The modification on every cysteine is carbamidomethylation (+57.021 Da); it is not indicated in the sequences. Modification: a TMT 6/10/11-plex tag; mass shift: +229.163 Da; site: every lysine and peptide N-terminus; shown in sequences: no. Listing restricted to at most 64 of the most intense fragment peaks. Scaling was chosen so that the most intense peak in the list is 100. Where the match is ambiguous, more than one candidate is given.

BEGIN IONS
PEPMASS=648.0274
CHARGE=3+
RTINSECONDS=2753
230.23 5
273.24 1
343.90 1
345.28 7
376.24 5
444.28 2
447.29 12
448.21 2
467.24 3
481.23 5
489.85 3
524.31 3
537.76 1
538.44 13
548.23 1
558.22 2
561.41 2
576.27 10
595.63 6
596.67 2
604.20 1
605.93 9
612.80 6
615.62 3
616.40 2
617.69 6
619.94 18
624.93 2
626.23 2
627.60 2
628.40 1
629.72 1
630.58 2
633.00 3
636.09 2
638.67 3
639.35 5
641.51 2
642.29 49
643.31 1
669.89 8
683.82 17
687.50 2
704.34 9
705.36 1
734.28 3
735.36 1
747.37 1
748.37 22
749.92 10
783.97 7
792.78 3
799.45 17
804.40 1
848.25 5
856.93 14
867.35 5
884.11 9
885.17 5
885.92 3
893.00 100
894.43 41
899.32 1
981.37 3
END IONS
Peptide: DVCKNYQEAK [very high]
Mods: only the fixed ones
Elemental formula: C76[13C]12H143N18[15N]3O25S
Precursor error: +0.3 ppm
Matched intensity: 44%
Protein: Albumin (ALB, P02769)
Location: 337-346
Marked peaks:
- y1, 376.24
- y2, 447.29
- y3, 576.27
- y4, 704.34
- y5, 867.35
- y7(2+), 669.89
- y8(2+), 749.92
- y9(2+), 799.45
- b1, 345.28
- b2, 444.28
- b4(2+), 481.23
- b5(2+), 538.44
- b6(2+), 619.94
- b7(2+), 683.82
- b8(2+), 748.37
- b9(2+), 783.97
- precursor-H2O(3+), 642.29
- y2 isotope, 448.21
- y4 isotope, 705.36

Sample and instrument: Taxonomy: Mus musculus. Protease used: trypsin. Dissociation method: CID. Fragment masses are of low resolution, good to about 0.5 m/z.